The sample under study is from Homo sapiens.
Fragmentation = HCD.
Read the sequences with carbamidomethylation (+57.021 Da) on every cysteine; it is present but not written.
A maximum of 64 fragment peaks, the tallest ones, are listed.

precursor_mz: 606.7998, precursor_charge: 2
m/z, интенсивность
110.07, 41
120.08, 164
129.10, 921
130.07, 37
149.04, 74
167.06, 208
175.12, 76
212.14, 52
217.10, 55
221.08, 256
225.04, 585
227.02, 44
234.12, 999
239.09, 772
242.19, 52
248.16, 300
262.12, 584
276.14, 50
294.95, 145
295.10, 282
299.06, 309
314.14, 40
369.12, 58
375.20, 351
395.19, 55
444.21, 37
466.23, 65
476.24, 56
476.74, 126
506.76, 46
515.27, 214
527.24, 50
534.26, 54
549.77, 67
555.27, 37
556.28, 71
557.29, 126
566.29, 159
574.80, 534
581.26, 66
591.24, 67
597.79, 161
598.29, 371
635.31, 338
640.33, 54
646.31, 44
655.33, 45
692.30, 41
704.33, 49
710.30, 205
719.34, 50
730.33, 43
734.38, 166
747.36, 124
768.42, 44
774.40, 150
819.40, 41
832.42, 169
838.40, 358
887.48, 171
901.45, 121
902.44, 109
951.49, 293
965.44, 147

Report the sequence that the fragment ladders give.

Precursor (2+) at m/z 606.7998: neutral mass 1211.585 Da.

Reading from the C-terminal end, the y series starts at water plus a proton (19.018):
y2 248.16: +229.14 = a gap that could be K + T
y3 395.19: +147.03 = M(+15.99)
y4 466.23: +71.04 = A
y5 581.26: +115.03 = D
y6 710.30: +129.04 = E
y7 838.40: +128.10 = K
y8 951.49: +113.09 = L/I
The last y ion falls 261.10 short of MH+, which corresponds to a gap that could be F + N

In the b series, reading runs from the N-terminus and begins at a proton (1.007):
b2 262.12: +261.11 = a gap that could be F + N
b3 375.20: +113.08 = L/I
b? 747.36: +372.16 = maybe W + W
b? 965.44: +218.08 = a gap that could be A + M(+15.99), or M + S
End of the b ladder to MH+ - H2O: 229.14 = a gap that could be K + T

Sequence with mass gaps: [gap 261.11]LKEDAM[+15.9949][gap 229.14]. Leu and Ile weigh the same, so both are written L.

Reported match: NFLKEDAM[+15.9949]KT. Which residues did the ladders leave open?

261.11 = NF (calculated 261.111)
229.14 = KT (calculated 229.143)
Total: 1211.586 Da calculated, 1211.585 Da from the precursor.

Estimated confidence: 99%
Peak annotations: 234.12 (a2) | 262.12 (b2) | 574.80 (precursor-64^2) | 598.29 (precursor-17^2) | 838.40 (y7) | 375.20 (b3) | 248.16 (y2) | 951.49 (y8) | 710.30 (y6) | 887.48 (y8-64) | 120.08 (Imm-F) | 597.79 (precursor-18^2) | 774.40 (y7-64) | 965.44 (b8) | 747.36 (b6) | 549.77 (y9^2) | 581.26 (y5) | 466.23 (y4) | 476.24 (y8^2) | 395.19 (y3) | 730.33 (b6-17) | 692.30 (y6-18) | 444.21 (internal KEDA)